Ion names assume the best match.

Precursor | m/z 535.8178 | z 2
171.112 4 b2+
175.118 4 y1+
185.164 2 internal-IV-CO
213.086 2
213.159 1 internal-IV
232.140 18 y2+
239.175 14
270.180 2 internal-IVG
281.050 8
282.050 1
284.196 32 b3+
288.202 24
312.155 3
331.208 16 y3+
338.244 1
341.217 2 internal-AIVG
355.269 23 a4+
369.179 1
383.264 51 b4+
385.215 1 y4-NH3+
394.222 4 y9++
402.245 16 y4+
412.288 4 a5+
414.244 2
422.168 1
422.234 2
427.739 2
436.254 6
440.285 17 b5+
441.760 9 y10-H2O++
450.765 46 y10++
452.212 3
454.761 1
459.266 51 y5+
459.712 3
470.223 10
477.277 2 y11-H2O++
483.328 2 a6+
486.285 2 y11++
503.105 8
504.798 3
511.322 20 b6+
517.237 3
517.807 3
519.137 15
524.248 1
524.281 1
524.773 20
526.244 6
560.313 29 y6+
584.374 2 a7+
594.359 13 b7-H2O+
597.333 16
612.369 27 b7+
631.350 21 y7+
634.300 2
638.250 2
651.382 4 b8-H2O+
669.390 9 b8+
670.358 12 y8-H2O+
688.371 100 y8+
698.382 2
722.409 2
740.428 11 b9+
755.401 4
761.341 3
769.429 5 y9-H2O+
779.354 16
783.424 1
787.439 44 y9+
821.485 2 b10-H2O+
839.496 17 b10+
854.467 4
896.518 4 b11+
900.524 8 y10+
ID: VAIVGATGAVGR
P(correct): 99%
Also possible: none in contention
Modified residues: none; Molecular formula: C46H83N15O14; Mass error: -3.1 ppm; Matched intensity: 76%; Bonds covered: 11 of 11; Order not fixed by the main ion series: none

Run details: The proteins had been digested by trypsin. Precursors were fragmented using CID; instrument: LTQ Orbitrap Velos.